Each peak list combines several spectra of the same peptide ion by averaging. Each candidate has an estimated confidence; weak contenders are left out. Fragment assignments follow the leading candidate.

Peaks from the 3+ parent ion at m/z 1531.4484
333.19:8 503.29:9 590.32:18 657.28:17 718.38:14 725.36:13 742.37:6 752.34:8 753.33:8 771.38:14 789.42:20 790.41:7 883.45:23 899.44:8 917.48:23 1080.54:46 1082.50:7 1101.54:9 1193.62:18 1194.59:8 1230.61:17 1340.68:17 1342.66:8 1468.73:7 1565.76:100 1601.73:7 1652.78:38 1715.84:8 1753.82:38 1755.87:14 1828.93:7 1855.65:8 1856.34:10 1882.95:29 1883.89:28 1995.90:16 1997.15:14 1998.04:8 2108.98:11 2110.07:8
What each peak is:
333.19,y3+
503.29,y5+
590.32,y6+
657.28,b7+
718.38,y7+
752.34,b8-H2O+
753.33,b8-NH3+
789.42,y8+
883.45,b9+
899.44,y9-H2O+
917.48,y9+
1080.54,y10+
1193.62,y11+
1340.68,y12+
1468.73,y13+
1565.76,y14+
1652.78,y15+
1753.82,y16+
1882.95,b18+
Peptide: GGDVEQALLPAYPKELNSTQPFQLLETSPQFIYQAQSGLTGR
Reliability: highly likely, 90%
Formula: C206H319N53O66
Monoisotopic mass: 4591.3235 Da
Explained intensity: 66%
Bonds covered: 16 of 41
Protein match: Membrane protein insertase YidC (yidC, P25714)
Residues: 76-117
Protein's organism: Escherichia coli
Order taken from the database: G1-A7, P10-S18, T19-E26, G38-L39, T40-R42

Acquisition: The biological material was derived from Escherichia coli. Fragmented using HCD.